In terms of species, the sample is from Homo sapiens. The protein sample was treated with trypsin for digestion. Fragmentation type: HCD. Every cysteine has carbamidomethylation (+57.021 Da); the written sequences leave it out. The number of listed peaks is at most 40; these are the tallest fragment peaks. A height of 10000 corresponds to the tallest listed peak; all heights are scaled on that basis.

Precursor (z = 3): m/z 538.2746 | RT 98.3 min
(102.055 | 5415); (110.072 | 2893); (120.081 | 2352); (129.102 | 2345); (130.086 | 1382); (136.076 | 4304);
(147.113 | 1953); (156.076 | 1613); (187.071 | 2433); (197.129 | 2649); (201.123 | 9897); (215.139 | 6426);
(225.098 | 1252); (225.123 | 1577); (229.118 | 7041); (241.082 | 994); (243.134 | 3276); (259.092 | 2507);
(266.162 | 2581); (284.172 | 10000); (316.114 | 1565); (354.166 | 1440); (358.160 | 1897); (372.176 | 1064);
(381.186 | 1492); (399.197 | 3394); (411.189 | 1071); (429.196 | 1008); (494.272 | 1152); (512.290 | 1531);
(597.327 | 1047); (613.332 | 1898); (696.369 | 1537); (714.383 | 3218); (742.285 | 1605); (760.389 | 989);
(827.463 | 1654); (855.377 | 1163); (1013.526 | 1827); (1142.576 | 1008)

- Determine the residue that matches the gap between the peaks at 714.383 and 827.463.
  A gap of 113.080 fits leucine or isoleucine (L/I), residue mass 113.084.

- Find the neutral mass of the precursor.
  1611.802 Da, obtained as 3 × (m/z − 1.00728).

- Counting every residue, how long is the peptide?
  14 residues long.

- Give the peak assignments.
  147.113 (y1), 284.172 (y2), 399.197 (y3), 613.332 (y5), 714.383 (y6), 827.463 (y7), 1013.526 (y9), 1142.576 (y10), 229.118 (b2), 358.160 (b3), 129.102 (y1-H2O), 130.086 (y1-NH3), 266.162 (y2-H2O), 381.186 (y3-H2O), 494.272 (y4-H2O), 696.369 (y6-H2O), 201.123 (a2), 187.071 (internal EG), 197.129 (internal IT-H2O), 215.139 (internal IT), 225.123 (internal EL-H2O), 241.082 (internal EE-H2O), 243.134 (internal EL), 259.092 (internal EE), 316.114 (internal EGE), 354.166 (internal EEL-H2O), 372.176 (internal EEL), 429.196 (internal ELEG), 102.055 (imm(E)), 110.072 (imm(H))

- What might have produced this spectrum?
  1) VEELEGEITTLN(deam)HK: very strong, 99%

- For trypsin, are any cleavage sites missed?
  Zero missed sites.